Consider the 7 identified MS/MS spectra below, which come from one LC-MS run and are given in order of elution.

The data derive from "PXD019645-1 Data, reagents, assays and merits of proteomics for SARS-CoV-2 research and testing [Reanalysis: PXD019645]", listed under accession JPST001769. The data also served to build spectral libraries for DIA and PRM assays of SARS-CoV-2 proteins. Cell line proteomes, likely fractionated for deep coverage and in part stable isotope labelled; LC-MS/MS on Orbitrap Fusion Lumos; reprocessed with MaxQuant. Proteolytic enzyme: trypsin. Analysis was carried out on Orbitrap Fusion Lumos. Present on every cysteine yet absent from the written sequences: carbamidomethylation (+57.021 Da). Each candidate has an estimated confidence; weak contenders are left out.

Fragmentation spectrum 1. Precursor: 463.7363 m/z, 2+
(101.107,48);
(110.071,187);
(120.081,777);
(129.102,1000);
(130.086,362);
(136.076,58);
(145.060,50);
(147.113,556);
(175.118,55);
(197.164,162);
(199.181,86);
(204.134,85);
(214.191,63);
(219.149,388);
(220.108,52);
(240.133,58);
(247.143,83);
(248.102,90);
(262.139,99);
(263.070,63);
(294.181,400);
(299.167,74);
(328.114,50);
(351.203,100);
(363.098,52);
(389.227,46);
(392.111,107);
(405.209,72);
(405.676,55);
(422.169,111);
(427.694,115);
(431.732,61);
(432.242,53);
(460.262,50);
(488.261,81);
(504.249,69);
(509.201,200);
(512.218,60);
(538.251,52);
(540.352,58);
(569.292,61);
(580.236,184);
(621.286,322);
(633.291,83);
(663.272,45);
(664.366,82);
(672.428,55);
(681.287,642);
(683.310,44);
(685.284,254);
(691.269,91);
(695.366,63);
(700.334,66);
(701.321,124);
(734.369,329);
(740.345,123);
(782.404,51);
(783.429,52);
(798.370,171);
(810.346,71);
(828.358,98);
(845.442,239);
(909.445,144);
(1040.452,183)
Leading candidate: KIM[+15.9949]DEFK [0.99]
Modifications: oxidation on M3 | Calculated monoisotopic mass: 925.4579 Da | Cleavages seen: 6 of 6 | Precursor neutral mass: 925.458 Da | Order not shown by the fragments: none
Peak annotations: 101.107 (a1), 120.081 (imm. F), 129.102 (y1-H2O), 130.086 (y1-NH3), 147.113 (y1), 214.191 (a2), 294.181 (y2), 392.111 (int. M[+15.9949]DE), 405.209 (y3-H2O), 504.249 (b4), 538.251 (y4), 569.292 (b5-CH4SO), 621.286 (y5-CH4SO), 633.291 (b5), 685.284 (y5), 734.369 (y6-CH4SO), 798.370 (y6)
Likely also present: RPFSHDNADFGK (3+, m/z 464.22): 204.134 (y2), 351.203 (y3), 488.261 (b4), 740.345 (b6), 1040.452 (b9)

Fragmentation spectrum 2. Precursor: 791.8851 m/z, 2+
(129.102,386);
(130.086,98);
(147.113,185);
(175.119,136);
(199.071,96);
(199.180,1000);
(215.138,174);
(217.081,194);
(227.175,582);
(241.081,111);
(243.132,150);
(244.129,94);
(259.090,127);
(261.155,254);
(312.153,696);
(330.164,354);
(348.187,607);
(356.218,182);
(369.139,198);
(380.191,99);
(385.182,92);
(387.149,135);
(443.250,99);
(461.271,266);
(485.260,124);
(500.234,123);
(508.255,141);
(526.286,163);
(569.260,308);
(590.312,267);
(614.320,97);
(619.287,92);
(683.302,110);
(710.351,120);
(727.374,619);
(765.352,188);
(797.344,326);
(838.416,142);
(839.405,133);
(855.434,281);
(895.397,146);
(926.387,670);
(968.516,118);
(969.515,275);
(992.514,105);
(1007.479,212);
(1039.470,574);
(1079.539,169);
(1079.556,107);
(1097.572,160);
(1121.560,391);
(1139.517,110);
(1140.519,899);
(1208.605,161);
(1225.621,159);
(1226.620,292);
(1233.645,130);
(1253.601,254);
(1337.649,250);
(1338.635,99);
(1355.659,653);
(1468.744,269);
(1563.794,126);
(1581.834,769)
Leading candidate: DTLLTIENNPCHR [0.99]
Modifications: only the fixed ones | Calculated monoisotopic mass: 1581.7569 Da | Cleavages seen: 9 of 12 | Precursor neutral mass: 1581.756 Da | Order not shown by the fragments: D1-T2, P10-H12
Peak annotations: 175.119 (y1), 199.071 (b2-H2O), 217.081 (b2), 312.153 (b3-H2O), 330.164 (b3), 443.250 (b4), 526.286 (b5-H2O), 569.260 (y4), 683.302 (y5), 797.344 (y6), 926.387 (y7), 1039.470 (y8), 1140.519 (y9), 1253.601 (y10)

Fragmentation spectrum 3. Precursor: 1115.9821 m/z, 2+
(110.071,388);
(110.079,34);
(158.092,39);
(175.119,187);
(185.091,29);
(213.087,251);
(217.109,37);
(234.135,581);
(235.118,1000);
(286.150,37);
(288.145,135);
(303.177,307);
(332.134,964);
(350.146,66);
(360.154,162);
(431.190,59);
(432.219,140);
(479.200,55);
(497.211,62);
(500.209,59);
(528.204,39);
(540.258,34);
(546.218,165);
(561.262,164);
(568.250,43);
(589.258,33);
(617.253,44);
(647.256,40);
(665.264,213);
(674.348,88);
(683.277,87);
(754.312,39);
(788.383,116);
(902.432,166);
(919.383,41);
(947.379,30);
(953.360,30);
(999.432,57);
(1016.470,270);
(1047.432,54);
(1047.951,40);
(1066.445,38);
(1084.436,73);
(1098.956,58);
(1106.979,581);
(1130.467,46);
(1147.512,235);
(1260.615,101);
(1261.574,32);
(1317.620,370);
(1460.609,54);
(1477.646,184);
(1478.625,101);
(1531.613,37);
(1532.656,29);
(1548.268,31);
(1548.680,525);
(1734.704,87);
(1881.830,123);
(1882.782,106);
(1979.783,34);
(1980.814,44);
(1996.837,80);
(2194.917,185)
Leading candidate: HPDFADACGLMNNNIEEQR [0.99]
Modifications: only the fixed ones | Calculated monoisotopic mass: 2229.9532 Da | Cleavages seen: 17 of 18 | Precursor neutral mass: 2229.950 Da | Order not shown by the fragments: H1-P2
Peak annotations: 110.071 (imm. H), 158.092 (y1-NH3), 175.119 (y1), 185.091 (int. PD-CO), 213.087 (int. PD), 217.109 (b2-H2O), 235.118 (b2), 286.150 (y2-NH3), 303.177 (y2), 332.134 (b3-H2O), 350.146 (b3), 360.154 (int. PDF), 431.190 (int. PDFA), 432.219 (y3), 479.200 (b4-H2O), 497.211 (b4), 540.258 (a5), 546.218 (int. PDFAD), 561.262 (y4), 568.250 (b5), 617.253 (int. PDFADA), 665.264 (b12^2), 674.348 (y5), 683.277 (b6), 754.312 (b7), 788.383 (y6), 902.432 (y7), 953.360 (b9-H2O), 999.432 (y8-NH3), 1016.470 (y8), 1066.445 (b10-H2O), 1084.436 (b10), 1106.979 (parent-H2O^2), 1147.512 (y9), 1260.615 (y10), 1317.620 (y11), 1460.609 (y12-NH3), 1477.646 (y12), 1548.680 (y13), 1881.830 (y16), 1996.837 (y17)

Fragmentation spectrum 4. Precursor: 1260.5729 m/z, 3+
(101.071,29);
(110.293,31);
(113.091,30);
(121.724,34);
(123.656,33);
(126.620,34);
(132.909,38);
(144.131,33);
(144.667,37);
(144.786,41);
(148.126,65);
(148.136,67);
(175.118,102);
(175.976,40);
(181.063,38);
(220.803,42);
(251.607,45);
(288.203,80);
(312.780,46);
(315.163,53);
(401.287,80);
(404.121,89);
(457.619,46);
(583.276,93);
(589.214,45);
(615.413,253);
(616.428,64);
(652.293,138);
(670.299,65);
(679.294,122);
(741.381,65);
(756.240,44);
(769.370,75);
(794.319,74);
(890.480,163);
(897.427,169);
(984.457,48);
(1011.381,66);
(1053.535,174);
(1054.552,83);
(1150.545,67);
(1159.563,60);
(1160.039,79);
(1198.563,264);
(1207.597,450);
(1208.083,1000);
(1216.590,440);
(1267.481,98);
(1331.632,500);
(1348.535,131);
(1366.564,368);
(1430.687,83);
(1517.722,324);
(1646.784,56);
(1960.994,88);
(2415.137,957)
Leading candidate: CGADKFDSEQEVPPGTTESVQSVDYYCDTIILR [0.90]
Modifications: only the fixed ones | Calculated monoisotopic mass: 3778.6978 Da | Cleavages seen: 15 of 32 | Precursor neutral mass: 3778.697 Da | Order not shown by the fragments: C1-D4, K5-F6, S8-E11, P13-Q21, C27-D28, T29-I30
Peak annotations: 101.071 (imm. Q), 175.118 (y1), 288.203 (y2), 315.163 (int. ADK), 401.287 (y3), 404.121 (b4), 583.276 (int. PPGTTE), 615.413 (y5), 679.294 (b6), 794.319 (b7), 890.480 (y7), 1053.535 (y8), 1150.545 (y20-NH3^2), 1198.563 (y21-H2O^2), 1207.597 (y21^2), 1216.590 (y9), 1267.481 (b11), 1331.632 (y10), 1348.535 (b12-H2O), 1366.564 (b12), 1430.687 (y11), 1517.722 (y12)

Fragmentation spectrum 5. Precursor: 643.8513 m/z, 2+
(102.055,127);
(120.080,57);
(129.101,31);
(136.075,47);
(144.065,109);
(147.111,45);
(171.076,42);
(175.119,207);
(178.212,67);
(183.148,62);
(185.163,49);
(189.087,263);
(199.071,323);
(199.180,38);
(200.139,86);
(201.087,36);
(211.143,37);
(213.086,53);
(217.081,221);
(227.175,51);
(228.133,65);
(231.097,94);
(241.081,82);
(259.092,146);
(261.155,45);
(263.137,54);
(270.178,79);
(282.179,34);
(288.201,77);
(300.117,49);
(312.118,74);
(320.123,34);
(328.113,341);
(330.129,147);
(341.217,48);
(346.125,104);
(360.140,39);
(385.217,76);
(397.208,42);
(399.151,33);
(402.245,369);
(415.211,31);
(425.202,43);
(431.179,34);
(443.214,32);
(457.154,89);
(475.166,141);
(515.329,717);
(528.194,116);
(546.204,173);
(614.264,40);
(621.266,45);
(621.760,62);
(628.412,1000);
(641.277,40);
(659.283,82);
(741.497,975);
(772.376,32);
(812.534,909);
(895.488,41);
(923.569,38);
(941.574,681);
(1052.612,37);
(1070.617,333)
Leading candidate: DTEEALLINLR [0.99]
Modifications: none | Calculated monoisotopic mass: 1285.6878 Da | Cleavages seen: 9 of 10 | Precursor neutral mass: 1285.688 Da | Order not shown by the fragments: D1-T2
Peak annotations: 102.055 (imm. E), 175.119 (y1), 189.087 (a2), 199.071 (b2-H2O), 199.180 (int. LL-CO), 200.139 (int. IN-CO), 201.087 (int. EA), 213.086 (int. TE-H2O), 217.081 (b2), 227.175 (int. LL), 228.133 (int. IN), 231.097 (int. TE), 241.081 (int. EE-H2O), 259.092 (int. EE), 288.201 (y2), 312.118 (int. EEA-H2O), 328.113 (b3-H2O), 330.129 (int. EEA), 341.217 (int. LIN), 346.125 (b3), 360.140 (int. TEE), 385.217 (y3-NH3), 402.245 (y3), 431.179 (int. TEEA), 443.214 (int. EEAL), 457.154 (b4-H2O), 475.166 (b4), 515.329 (y4), 528.194 (b5-H2O), 546.204 (b5), 628.412 (y5), 641.277 (b6-H2O), 659.283 (b6), 741.497 (y6), 772.376 (b7), 812.534 (y7), 923.569 (y8-H2O), 941.574 (y8), 1052.612 (y9-H2O), 1070.617 (y9)

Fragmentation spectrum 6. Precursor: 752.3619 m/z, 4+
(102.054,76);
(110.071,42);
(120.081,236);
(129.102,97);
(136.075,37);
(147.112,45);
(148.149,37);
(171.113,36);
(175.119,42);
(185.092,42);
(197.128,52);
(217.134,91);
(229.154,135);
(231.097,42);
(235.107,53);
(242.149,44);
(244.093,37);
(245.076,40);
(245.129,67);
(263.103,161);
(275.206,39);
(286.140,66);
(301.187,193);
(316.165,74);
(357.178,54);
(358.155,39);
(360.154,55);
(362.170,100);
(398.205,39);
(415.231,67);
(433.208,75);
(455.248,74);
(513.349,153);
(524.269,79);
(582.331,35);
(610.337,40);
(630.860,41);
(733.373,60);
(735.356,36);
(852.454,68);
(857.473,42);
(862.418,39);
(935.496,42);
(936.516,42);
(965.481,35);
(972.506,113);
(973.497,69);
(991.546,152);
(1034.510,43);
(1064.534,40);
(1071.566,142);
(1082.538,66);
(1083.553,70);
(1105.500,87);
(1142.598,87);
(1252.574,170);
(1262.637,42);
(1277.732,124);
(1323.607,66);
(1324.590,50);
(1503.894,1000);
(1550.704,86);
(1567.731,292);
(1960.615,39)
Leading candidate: VPLHYLETELEDPFAFNEEDDDLKK [0.99]
Modifications: none | Calculated monoisotopic mass: 3005.4182 Da | Cleavages seen: 12 of 24 | Precursor neutral mass: 3005.418 Da | Order not shown by the fragments: V1-P2, L3-Y5, L6-E7, T8-E9, L10-D12, P13-F14, N17-E18, D20-L23
Peak annotations: 102.054 (imm. E), 110.071 (imm. H), 120.081 (imm. F), 129.102 (y1-H2O), 136.075 (imm. Y), 147.112 (y1), 197.128 (b2), 245.129 (y6^3), 275.206 (y2), 316.165 (int. PFA), 360.154 (int. DPF), 610.337 (b5), 733.373 (y6), 852.454 (b7), 862.418 (y7), 935.496 (b8-H2O), 1064.534 (b9-H2O), 1082.538 (b9), 1105.500 (y9), 1252.574 (y10), 1323.607 (y11), 1550.704 (y13-NH3), 1567.731 (y13)

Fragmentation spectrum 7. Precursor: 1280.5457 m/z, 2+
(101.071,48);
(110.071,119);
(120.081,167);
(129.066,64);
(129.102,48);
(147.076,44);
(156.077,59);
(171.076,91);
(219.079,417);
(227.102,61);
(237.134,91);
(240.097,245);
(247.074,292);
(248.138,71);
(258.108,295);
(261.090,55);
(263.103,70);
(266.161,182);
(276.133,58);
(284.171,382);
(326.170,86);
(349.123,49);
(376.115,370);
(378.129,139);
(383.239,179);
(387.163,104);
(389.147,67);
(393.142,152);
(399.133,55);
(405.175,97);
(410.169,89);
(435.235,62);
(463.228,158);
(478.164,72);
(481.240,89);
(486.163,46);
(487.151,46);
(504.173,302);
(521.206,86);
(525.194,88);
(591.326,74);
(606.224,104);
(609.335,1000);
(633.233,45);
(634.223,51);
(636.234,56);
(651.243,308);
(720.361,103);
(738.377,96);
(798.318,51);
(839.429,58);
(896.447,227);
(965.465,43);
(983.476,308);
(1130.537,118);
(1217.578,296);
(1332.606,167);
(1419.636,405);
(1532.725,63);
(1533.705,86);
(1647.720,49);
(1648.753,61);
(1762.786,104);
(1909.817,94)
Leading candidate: DMEQFFDDLSDSFSGTEPEVHK [0.99]
Modifications: none | Calculated monoisotopic mass: 2559.0748 Da | Cleavages seen: 17 of 21 | Precursor neutral mass: 2559.077 Da | Order not shown by the fragments: D1-M2, P18-E19, H21-K22
Peak annotations: 101.071 (imm. Q), 110.071 (imm. H), 120.081 (imm. F), 129.102 (y1-H2O), 219.079 (a2), 227.102 (int. EP), 237.134 (int. VH), 240.097 (int. EQ-H2O), 247.074 (b2), 248.138 (int. QF-CO), 258.108 (int. EQ), 261.090 (int. ME), 263.103 (int. FD), 266.161 (y2-H2O), 276.133 (int. QF), 284.171 (y2), 326.170 (int. PEV), 376.115 (b3), 378.129 (int. FDD), 383.239 (y3), 387.163 (int. EQF-H2O), 389.147 (int. MEQ), 405.175 (int. EQF), 410.169 (int. FFD), 463.228 (int. PEVH), 486.163 (b4-H2O), 487.151 (b4-NH3), 504.173 (b4), 525.194 (int. FFDD), 591.326 (y5-H2O), 609.335 (y5), 633.233 (b5-H2O), 634.223 (b5-NH3), 651.243 (b5), 720.361 (y6-H2O), 738.377 (y6), 798.318 (b6), 839.429 (y7), 896.447 (y8), 965.465 (y9-H2O), 983.476 (y9), 1130.537 (y10), 1217.578 (y11), 1332.606 (y12), 1419.636 (y13), 1532.725 (y14), 1762.786 (y16)